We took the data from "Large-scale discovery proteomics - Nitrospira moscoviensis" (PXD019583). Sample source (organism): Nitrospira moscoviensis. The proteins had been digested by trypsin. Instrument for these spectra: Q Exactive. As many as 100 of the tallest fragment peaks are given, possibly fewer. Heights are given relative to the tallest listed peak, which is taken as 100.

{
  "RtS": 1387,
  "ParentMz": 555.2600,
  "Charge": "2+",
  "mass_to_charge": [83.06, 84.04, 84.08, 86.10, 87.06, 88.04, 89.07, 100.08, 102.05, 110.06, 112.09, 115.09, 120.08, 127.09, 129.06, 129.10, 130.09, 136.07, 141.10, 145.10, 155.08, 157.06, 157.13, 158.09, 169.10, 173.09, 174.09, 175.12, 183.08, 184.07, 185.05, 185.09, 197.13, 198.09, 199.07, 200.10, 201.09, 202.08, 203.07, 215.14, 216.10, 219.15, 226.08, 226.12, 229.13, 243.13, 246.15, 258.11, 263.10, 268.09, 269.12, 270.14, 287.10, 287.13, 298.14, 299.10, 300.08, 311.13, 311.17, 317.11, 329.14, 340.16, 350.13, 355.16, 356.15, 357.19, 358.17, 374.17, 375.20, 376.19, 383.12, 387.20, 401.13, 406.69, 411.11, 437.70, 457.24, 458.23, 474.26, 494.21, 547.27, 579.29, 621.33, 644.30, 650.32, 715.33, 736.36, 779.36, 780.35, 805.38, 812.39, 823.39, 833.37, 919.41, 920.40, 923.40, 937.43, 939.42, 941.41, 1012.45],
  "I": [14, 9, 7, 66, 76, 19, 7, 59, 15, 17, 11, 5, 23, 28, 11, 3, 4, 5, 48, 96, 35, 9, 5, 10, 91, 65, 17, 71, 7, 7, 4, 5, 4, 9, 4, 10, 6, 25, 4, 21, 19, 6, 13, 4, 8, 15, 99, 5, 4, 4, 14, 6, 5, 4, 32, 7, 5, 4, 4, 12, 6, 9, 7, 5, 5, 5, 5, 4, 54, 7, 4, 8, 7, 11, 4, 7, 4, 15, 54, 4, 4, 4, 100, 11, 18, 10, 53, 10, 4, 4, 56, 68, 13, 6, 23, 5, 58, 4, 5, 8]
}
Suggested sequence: ATNSDFVEAR (confidence 99%)
Modified residues: none; Precursor mass error: -8.5 ppm; Bond coverage: 8 of 9; Protein: Putative Universal stress protein (NITMOv2_2991, A0A0K2GEL7); Residues: 2-11; Taxon: Nitrospira moscoviensis; Precursor neutral mass: 1108.505 Da
Fragment annotation: immonium E-H2O (84.04); immonium N (87.06); immonium D (88.04); immonium E (102.05); immonium R-NH3 (112.09); immonium F (120.08); a2 (145.10); b2-H2O (155.08); y1-NH3 (158.09); b2 (173.09); internal NS-CO (174.09); y1 (175.12); internal EA-H2O (183.08); internal NS-H2O (184.07); internal SD-H2O (185.05); internal TN-H2O (198.09); internal EA (201.09); internal NS (202.08); internal SD (203.07); internal TN (216.10); y2-NH3 (229.13); y2 (246.15); internal DF (263.10); b3-H2O (269.12); b3 (287.13); internal NSD-H2O (299.10); y5 2+ (311.17); internal NSD (317.11); internal SDF (350.13); b4-H2O (356.15); y3-H2O (357.19); y3-NH3 (358.17); b4 (374.17); y3 (375.20); y4-NH3 (457.24); y4 (474.26); y5 (621.33); y6 (736.36); y7-H2O (805.38); y7 (823.39); y8-NH3 (920.40); y8 (937.43)